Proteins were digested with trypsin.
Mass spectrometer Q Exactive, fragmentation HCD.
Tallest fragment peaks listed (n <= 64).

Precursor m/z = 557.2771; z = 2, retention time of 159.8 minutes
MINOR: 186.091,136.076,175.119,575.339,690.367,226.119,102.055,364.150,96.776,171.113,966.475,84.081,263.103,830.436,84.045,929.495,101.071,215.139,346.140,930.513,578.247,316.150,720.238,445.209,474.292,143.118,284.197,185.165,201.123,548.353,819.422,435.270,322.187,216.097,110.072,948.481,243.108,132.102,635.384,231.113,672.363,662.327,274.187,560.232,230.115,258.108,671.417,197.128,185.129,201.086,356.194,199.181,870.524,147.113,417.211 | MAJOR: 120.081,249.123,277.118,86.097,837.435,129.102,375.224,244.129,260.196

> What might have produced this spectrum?
FEFDTVDKL
Match confidence: 99%

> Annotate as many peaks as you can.
- Imm-E-H2O, 84.045
- Imm-K-NH3, 84.081
- Imm-L/I, 86.097
- Imm-E, 102.055
- Imm-F, 120.081
- y1, 132.102
- int(TV), 201.123
- int(DK), 244.129
- a2, 249.123
- y2, 260.196
- int(FD), 263.103
- b2, 277.118
- int(DTV), 316.150
- int(FDT-H2O), 346.140
- int(FDT), 364.150
- y3, 375.224
- y4, 474.292
- y5, 575.339
- y6-H2O, 672.363
- y6, 690.367
- y7-H2O, 819.422
- y7, 837.435
- y8, 966.475

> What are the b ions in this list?
b2.

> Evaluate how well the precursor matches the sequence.
The theoretical value, m/z 557.2768, yields a relative error of +0.6 ppm.